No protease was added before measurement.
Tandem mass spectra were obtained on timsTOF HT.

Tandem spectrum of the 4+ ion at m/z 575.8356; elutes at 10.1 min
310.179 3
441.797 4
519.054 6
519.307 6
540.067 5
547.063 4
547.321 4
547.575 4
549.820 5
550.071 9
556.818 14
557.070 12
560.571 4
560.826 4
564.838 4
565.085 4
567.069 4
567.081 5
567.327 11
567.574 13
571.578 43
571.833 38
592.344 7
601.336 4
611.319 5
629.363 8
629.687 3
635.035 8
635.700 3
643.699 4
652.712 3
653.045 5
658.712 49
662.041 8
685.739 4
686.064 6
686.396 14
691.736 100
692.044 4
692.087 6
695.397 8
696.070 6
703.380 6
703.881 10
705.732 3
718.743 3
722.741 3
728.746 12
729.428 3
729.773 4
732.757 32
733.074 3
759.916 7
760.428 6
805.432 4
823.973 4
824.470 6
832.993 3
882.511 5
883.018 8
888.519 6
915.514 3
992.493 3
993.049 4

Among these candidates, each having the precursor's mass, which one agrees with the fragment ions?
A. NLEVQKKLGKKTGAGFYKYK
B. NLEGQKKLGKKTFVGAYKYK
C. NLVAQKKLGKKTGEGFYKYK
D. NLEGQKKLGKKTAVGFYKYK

C
For the b and y ions, the match counts are 7 for A, 7 for B, 13 for C and 8 for D.

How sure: 99%
Peak assignments: 310.179 y2 +YK, 601.336 y4 +YK, 805.432 y6 +GF, 703.380 y12++, 759.916 y13++ +L, 823.973 y14++ +K, 592.344 y15+++ +K, 635.035 y16+++ +Q, 658.712 y17+++ +A, 691.736 y18+++ +V, 519.054 y18++++, 729.428 y19+++ +L, 547.321 y19++++, 567.327 b16+++, 718.743 b19+++ +YKY, 571.578 prec-NH3++++, 519.307 y18++++ 13C, 547.575 y19++++ 13C, 571.833 prec-NH3++++ 13C, 824.470 y14++ 13C